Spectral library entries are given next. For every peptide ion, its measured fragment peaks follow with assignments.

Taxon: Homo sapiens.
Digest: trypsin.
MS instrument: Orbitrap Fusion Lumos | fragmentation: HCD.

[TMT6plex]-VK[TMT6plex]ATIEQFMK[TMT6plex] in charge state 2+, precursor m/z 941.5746
110.07; I=0.05,
120.08; I=0.07 "F immonium",
133.26; I=0.04,
139.31; I=0.04,
156.12; I=0.04,
173.15; I=0.06,
175.12; I=0.09,
175.16; I=0.06,
178.33; I=0.24,
230.15; I=0.09,
230.17; I=1.00 "intact tag",
244.23; I=0.06,
274.67; I=0.05,
301.24; I=0.12 "a1",
329.24; I=0.20 "b1",
370.69; I=0.06,
376.28; I=0.29 "y1",
401.21; I=0.05,
507.32; I=0.14 "y2",
614.89; I=0.11 "b7++",
620.36; I=0.10,
654.39; I=0.10 "y3",
686.49; I=0.20 "b2",
749.41; I=0.10,
750.40; I=0.08,
757.53; I=0.13 "b3",
777.47; I=0.06 "y9++",
777.96; I=0.11,
782.44; I=0.11 "y4",
858.58; I=0.15 "b4",
864.01; I=0.08,
911.50; I=0.14 "y5",
912.49; I=0.10,
933.08; I=0.11 "parent-NH3++",
933.56; I=0.07,
971.67; I=0.16 "b5",
1024.57; I=0.08 "y6",
1100.71; I=0.21 "b6",
1125.62; I=0.11 "y7",
1150.57; I=0.06,
1196.67; I=0.09 "y8",
1197.65; I=0.10,
1228.77; I=0.16 "b7",
1375.82; I=0.07 "b8",
1376.85; I=0.15,
1445.52; I=0.06,
1507.91; I=0.11,
1585.67; I=0.07,
1726.01; I=0.17,
1729.00; I=0.11
How sure: confident

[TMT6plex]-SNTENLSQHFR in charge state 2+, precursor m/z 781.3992
110.07; I=0.52 "H immonium",
119.77; I=0.07,
136.08; I=0.08,
158.09; I=0.12 "y1-NH3",
173.15; I=0.11,
175.12; I=0.75 "y1",
175.16; I=0.11,
178.33; I=1.00,
184.07; I=0.10,
186.15; I=0.09,
230.17; I=0.95 "intact tag",
245.56; I=0.10,
285.13; I=0.14 "int HF",
288.13; I=0.18,
289.21; I=0.17 "a1",
317.20; I=0.25 "b1",
321.15; I=0.22,
322.19; I=0.12 "y2",
345.15; I=0.27,
431.25; I=0.13 "b2",
442.22; I=0.26 "y3-NH3",
459.25; I=0.13 "y3",
504.30; I=0.17 "a3",
532.29; I=0.13 "b3",
598.81; I=0.12,
606.81; I=0.14,
620.80; I=0.14 "b9++",
633.34; I=0.17 "a4",
661.33; I=0.31 "b4",
674.33; I=0.15 "y5",
737.37; I=0.30,
750.95; I=0.14,
751.40; I=0.17,
759.95; I=0.20,
763.88; I=0.16,
766.40; I=0.12,
772.43; I=0.50,
772.89; I=0.89 "parent-NH3++",
775.38; I=0.45 "b5",
775.78; I=0.23,
787.42; I=0.21 "y6",
888.46; I=0.36 "b6",
901.46; I=0.26 "y7",
975.49; I=0.34 "b7",
992.53; I=0.15,
1013.49; I=0.15 "y8-NH3",
1030.50; I=0.25 "y8",
1085.13; I=0.19,
1085.56; I=0.27,
1093.12; I=0.27,
1093.64; I=0.29,
1103.55; I=0.52 "b8",
1245.60; I=0.28 "y10",
1315.63; I=0.11,
1389.65; I=0.21,
1403.67; I=0.22,
1404.66; I=0.66,
1406.68; I=0.61
How sure: confident

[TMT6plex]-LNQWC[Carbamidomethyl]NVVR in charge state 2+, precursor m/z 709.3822
110.07; I=0.10,
120.08; I=0.08,
133.04; I=0.05 "C(cam) immonium",
136.08; I=0.09,
141.10; I=0.04,
158.09; I=0.07 "y1-NH3",
159.09; I=0.14 "W immonium",
173.15; I=0.07,
175.12; I=0.54 "y1",
175.16; I=0.05,
178.33; I=0.21,
186.15; I=0.07,
188.16; I=0.04,
229.12; I=0.05,
230.17; I=1.00 "intact tag",
248.18; I=0.04,
257.16; I=0.06 "y2-NH3",
274.19; I=0.05 "y2",
275.08; I=0.07 "int C[Carbamidomethyl]N",
313.25; I=0.04,
315.26; I=0.15 "a1",
343.25; I=0.24 "b1",
373.25; I=0.05 "y3",
374.15; I=0.06 "int C[Carbamidomethyl]NV",
376.28; I=0.18,
386.22; I=0.12,
456.80; I=0.21,
487.30; I=0.05 "y4",
557.36; I=0.09 "a3",
572.79; I=0.07,
585.36; I=0.35 "b3",
606.36; I=0.05,
627.74; I=0.06,
630.03; I=0.04,
647.33; I=0.07 "y5",
663.88; I=0.07,
700.38; I=0.05 "parent-H2O++",
700.87; I=0.26 "parent-NH3++",
743.44; I=0.10 "a4",
750.42; I=0.08,
758.49; I=0.05,
771.43; I=0.25 "b4",
802.41; I=0.05,
833.41; I=0.18 "y6",
840.45; I=0.05,
847.47; I=0.12,
903.48; I=0.05,
931.47; I=0.17 "b5",
961.47; I=0.14 "y7",
985.07; I=0.06,
1045.51; I=0.41 "b6",
1058.47; I=0.05 "y8-NH3",
1075.51; I=0.45 "y8",
1116.58; I=0.08 "a7",
1127.52; I=0.05,
1144.57; I=0.16 "b7",
1188.59; I=0.20,
1243.64; I=0.16 "b8",
1244.62; I=0.06,
1245.61; I=0.09,
1259.64; I=0.06,
1260.63; I=0.37,
1261.63; I=0.43,
1262.64; I=0.81
How sure: confident

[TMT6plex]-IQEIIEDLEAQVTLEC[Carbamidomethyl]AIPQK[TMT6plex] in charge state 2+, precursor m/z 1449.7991
112.31; I=0.03,
163.67; I=0.03,
178.32; I=0.66,
224.51; I=0.04,
230.17; I=0.16 "intact tag",
288.29; I=0.05,
289.20; I=0.04,
343.26; I=0.06 "b1",
376.28; I=0.14 "y1",
504.33; I=0.06 "y2",
535.81; I=0.04,
600.36; I=0.17,
601.39; I=1.00 "y3",
608.71; I=0.05,
713.44; I=0.25 "b4",
714.47; I=0.10 "y4",
826.52; I=0.14 "b5",
955.57; I=0.11 "b6",
1070.59; I=0.26 "b7",
1120.60; I=0.04,
1183.68; I=0.13 "b8",
1312.72; I=0.16 "b9"
How sure: confident